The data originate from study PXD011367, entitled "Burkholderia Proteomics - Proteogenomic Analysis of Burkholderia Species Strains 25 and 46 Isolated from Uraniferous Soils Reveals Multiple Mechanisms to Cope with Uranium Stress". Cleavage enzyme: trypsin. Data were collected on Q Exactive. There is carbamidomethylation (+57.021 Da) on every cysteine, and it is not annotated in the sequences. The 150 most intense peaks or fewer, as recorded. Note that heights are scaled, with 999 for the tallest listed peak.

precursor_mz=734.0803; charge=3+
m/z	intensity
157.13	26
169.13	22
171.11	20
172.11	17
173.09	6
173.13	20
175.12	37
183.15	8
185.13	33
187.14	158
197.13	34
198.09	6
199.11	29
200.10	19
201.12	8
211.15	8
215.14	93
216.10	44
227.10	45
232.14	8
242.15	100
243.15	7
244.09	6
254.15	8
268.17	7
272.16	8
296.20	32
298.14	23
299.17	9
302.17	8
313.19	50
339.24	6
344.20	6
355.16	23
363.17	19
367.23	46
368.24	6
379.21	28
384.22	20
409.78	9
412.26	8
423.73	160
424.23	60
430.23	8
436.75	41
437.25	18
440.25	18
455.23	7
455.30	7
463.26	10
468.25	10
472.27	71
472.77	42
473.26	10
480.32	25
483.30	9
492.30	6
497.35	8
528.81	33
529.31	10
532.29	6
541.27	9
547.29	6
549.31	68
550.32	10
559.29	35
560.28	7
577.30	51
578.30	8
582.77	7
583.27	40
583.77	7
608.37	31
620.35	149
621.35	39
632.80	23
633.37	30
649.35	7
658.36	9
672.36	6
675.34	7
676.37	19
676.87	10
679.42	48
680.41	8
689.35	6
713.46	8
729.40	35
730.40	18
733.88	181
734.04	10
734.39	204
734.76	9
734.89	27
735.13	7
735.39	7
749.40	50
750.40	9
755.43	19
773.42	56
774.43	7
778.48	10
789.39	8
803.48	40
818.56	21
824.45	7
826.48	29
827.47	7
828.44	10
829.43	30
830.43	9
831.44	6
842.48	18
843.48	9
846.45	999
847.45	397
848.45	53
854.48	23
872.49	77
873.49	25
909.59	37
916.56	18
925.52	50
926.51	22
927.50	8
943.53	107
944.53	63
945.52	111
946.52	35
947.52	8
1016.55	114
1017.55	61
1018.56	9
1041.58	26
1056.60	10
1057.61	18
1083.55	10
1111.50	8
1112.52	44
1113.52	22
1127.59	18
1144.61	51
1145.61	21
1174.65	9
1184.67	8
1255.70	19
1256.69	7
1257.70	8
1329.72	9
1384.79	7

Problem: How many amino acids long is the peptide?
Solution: It contains 21 residues.

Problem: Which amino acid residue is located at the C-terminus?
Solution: R = arginine.

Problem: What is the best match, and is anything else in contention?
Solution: TLSQFPVVALQAVPEAGIFGR
Certainty: 0.99
Lower-ranked matches: none in contention

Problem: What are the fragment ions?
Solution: y8 846.45 | y8 isotope 847.45 | y8^2 423.73 | a2 187.14 | y6 620.35 | y10 1016.55 | y9 945.52 | b9 943.53 | internal-LQ 242.15 | b2 215.14 | b8 872.49 | y5 549.31 | b9 isotope 944.53 | y10 isotope 1017.55 | y8^2 isotope 424.23 | b7 773.42 | y8 2nd isotope 848.45 | b5 577.30 | y11 1144.61 | internal-ALQ 313.19 | y7 749.40 | b9-H2O 925.52 | internal-PVVA 367.23 | internal-PE 227.10 | internal-SQ 216.10 | y6 isotope 621.35 | y1 175.12 | y9 isotope 946.52 | b5-H2O 559.29 | b2-H2O 197.13 | internal-AL 185.13 | internal-PVV 296.20 | y8-NH3 829.43 | internal-PE-CO 199.11 | y3 379.21 | internal-AL-CO 157.13 | y20-NH3^2 1041.58 | b8 isotope 873.49 | internal-PVVAL 480.32 | internal-PEAG 355.16 | internal-PEA 298.14 | b8-H2O 854.48 | y11 isotope 1145.61 | internal-ALQA 384.22 | internal-VA 171.11 | internal-LS-CO 173.13 | y15-NH3^2 755.43 | b12 1255.70 | internal-QA 200.10 | internal-SQF 363.17 | y11-NH3 1127.59 | internal-QA-CO 172.11 | y8-H2O 828.44 | internal-PEAGI 468.25 | y5 isotope 550.32 | y9^2 473.26 | y10 2nd isotope 1018.56 | y8-NH3 isotope 830.43 | internal-QAV 299.17 | y7 isotope 750.40 | b4 430.23 | b5 isotope 578.30 | b3 302.17 | y2 232.14 | y12 1257.70 | y9 2nd isotope 947.52 | internal-LS 201.12 | y9-H2O 927.50 | b11 1184.67 | internal-AVP 268.17 | b7 isotope 774.43 | internal-LQ isotope 243.15 | y5-NH3 532.29 | internal-SQ-H2O 198.09 | internal-FPV 344.20 | y4 492.30 | internal-PVVA isotope 368.24

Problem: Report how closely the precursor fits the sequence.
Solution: m/z calculated: 734.0757. Resulting error: +6.3 ppm.

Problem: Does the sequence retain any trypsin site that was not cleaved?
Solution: Zero missed sites.

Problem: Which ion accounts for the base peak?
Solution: The ion at m/z 846.45 is y8, corresponding to the last 8 residues (PEAGIFGR), charge 1+.

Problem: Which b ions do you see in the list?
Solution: b2, b3, b4, b5, b7, b8, b9, b11 and b12.